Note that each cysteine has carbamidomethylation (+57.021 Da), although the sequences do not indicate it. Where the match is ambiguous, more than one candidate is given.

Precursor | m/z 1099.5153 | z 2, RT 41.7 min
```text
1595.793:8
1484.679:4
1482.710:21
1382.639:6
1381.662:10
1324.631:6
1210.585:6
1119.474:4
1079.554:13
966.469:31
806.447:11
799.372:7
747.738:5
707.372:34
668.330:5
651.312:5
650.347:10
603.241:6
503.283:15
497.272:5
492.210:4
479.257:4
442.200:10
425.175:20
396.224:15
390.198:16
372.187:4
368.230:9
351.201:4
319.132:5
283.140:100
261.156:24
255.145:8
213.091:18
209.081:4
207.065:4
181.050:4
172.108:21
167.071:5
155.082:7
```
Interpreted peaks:
261.156,y(3)
390.198,y(4)
503.283,y(5)
650.347,y(6)
707.372,y(7)
806.447,y(8)
966.469,y(9)
1079.554,y(10)
1210.585,y(11)
1324.631,y(12)
1381.662,y(13)
1482.710,y(14)
1595.793,y(15)
492.210,b(5)
603.241,b(6)
1119.474,b(11)
372.187,y(4)-18
155.082,int. PG
First choice: SSYPGQ(-nh3)ITGNMICVGFLEGGK 85%; anything else 15%
Mods: ammonia loss on Q6
Elemental formula: C96H148N24O31S2
Calculated monoisotopic mass: 2197.0184 Da
Mass error: -1.1 ppm
Intensity explained: 46%
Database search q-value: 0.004
Observed mass: 2197.016 Da

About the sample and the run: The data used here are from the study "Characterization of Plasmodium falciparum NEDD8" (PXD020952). The sample comes from Plasmodium falciparum D10. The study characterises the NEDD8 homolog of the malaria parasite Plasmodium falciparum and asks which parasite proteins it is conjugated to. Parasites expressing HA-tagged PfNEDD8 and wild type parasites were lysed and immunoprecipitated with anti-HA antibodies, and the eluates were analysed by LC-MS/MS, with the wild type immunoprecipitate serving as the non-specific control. Saponin-isolated asynchronous erythrocytic parasites lysed; anti-HA immunoprecipitation with protein A/G magnetic beads; eluate briefly run into SDS-PAGE, in-gel trypsin digestion, C18 ZipTip desalting; LC-MS/MS on Q Exactive HF with HCD. The sample: strain: D10; material: asexual erythrocytic stage parasites (saponin-isolated); treatment: anti-HA immunoprecipitation; medium: RPMI1640-albumax in human erythrocytes; time: asynchronous culture; extract: anti-HA immunoprecipitate, in-gel trypsin digest. The sample was digested using trypsin. MS2 spectra: HCD, acquired on Q Exactive HF.